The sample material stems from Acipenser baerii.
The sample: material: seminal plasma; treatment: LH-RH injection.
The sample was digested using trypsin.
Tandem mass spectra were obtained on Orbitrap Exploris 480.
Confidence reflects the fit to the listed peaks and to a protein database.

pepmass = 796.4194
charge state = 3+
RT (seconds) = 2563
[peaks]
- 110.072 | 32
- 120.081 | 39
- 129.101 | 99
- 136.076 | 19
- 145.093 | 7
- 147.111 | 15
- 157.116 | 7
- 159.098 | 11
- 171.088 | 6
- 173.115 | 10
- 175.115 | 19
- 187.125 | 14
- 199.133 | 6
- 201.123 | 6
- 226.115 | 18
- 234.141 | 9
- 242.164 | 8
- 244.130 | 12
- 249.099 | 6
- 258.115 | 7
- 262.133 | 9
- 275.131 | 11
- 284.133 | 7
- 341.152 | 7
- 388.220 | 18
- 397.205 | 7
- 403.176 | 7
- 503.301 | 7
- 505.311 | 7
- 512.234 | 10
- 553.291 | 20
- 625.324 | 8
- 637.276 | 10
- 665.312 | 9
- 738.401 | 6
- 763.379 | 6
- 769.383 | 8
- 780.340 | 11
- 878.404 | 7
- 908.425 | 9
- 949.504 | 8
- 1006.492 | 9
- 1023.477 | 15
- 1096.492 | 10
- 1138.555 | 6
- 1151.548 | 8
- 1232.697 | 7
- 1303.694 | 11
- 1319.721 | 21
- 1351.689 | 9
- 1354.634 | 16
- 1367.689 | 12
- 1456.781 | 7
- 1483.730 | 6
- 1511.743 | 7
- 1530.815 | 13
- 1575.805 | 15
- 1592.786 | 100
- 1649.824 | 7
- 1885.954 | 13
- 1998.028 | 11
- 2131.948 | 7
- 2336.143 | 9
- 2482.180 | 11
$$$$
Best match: FNKLSTTLKTDDGDILIDYSK (near certain)
Theoretical neutral mass: 2386.2268 Da
Mass error: +4.0 ppm
Stretches of unproven order: F1-K3, S5-K9, T10-D11, D12-I15
Peak labels: [(120.08, "immonium F"), (129.10, "y1-H2O"), (136.08, "immonium Y"), (147.11, "y1"), (234.14, "y2"), (397.21, "y3"), (503.30, "b4"), (512.23, "y4"), (625.32, "y5"), (738.40, "y6"), (949.50, "y8-NH3"), (1006.49, "y9-NH3"), (1138.56, "y10"), (1354.63, "y12"), (1649.82, "b15"), (1998.03, "y18")]